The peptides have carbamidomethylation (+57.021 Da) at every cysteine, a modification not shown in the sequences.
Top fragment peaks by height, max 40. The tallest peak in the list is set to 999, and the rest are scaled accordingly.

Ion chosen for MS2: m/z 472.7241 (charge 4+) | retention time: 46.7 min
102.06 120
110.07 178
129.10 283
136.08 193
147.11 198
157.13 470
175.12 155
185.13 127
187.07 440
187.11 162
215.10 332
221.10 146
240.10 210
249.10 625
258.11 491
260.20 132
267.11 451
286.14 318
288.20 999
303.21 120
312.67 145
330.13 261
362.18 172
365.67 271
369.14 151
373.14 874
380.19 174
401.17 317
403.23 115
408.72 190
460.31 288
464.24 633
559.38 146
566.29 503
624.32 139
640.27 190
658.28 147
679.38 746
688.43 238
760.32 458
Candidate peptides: {"NSLCIENSCIAAHDKR": 0.60}
Observed mass: 1886.867 Da
Assigned peaks:
Imm-E: 102.06
Imm-H: 110.07
y1: 175.12
y2: 303.21
Probable second peptide in the scan: EHIYDLR (2+, m/z 473.24): b2 267.11, y2 288.20, b3 380.19, y3 403.23, y4 566.29, b5 658.28, y5 679.38

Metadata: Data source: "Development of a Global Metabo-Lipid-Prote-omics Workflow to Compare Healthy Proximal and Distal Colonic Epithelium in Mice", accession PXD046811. Sample origin: Mus musculus. Proteins were subjected to digestion with trypsin. Acquisition details: instrument Q Exactive HF-X, fragmentation HCD.